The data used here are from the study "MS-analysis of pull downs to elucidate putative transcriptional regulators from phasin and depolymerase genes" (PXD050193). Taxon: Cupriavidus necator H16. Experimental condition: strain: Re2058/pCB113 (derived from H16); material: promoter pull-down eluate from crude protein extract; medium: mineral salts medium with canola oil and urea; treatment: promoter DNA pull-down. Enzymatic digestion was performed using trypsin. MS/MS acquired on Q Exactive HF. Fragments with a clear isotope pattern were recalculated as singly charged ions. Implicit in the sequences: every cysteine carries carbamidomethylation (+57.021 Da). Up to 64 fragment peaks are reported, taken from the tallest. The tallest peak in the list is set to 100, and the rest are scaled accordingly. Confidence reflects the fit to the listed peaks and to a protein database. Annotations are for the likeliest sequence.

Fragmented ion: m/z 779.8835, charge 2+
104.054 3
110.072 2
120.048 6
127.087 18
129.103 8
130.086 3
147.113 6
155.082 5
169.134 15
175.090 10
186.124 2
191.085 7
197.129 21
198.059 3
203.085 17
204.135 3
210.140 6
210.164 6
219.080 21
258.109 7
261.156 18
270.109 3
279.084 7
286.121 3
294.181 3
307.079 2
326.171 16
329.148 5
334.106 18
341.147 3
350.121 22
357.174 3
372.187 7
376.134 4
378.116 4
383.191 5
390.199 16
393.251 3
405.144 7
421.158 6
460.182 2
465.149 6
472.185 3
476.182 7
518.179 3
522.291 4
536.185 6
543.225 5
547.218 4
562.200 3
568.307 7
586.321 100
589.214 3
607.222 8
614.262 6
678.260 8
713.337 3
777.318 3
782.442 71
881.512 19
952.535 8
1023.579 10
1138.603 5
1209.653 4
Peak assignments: 104.054 imm. M, 129.103 y1-H2O+, 130.086 y1-NH3+, 147.113 y1+, 169.134 VP-CO internal, 175.090 a2+, 186.124 y2-H2O+, 191.085 M[Oxidation]A-CO internal, 197.129 VP internal, 203.085 b2+, 204.135 y2+, 219.080 M[Oxidation]A internal, 258.109 ADA internal, 261.156 y3+, 279.084 MM[Oxidation] internal, 286.121 b3-CH4SO+, 294.181 PVP internal, 326.171 PVE internal, 329.148 ADAA internal, 334.106 M[Oxidation]AD internal, 350.121 b3+, 357.174 DAAV internal, 372.187 y4-H2O+, 383.191 PVEG internal, 390.199 y4+, 393.251 VPVP internal, 405.144 M[Oxidation]ADA internal, 421.158 b4+, 465.149 MM[Oxidation]AD internal, 472.185 b5-CH4SO+, 518.179 b5-H2O+, 522.291 PVPVE internal, 536.185 b5+, 543.225 b6-CH4SO+, 568.307 y6-H2O+, 586.321 y6+, 589.214 b6-H2O+, 607.222 b6+, 614.262 b7-CH4SO+, 678.260 b7+, 782.442 y8+, 881.512 y9+, 1023.579 y11+, 1138.603 y12+, 1209.653 y13+
Candidate: AMM[Oxidation]ADAAVPVPVEGGK
Match confidence: possible
Alternatives: AM[Oxidation]MADAAVPVPVEGGK [possible]
The fragments leave the site open.
Protein: DUF541 domain-containing protein (H16_A2977, Q0K7G8)
Location: 202-217
Precursor neutral mass: 1557.752 Da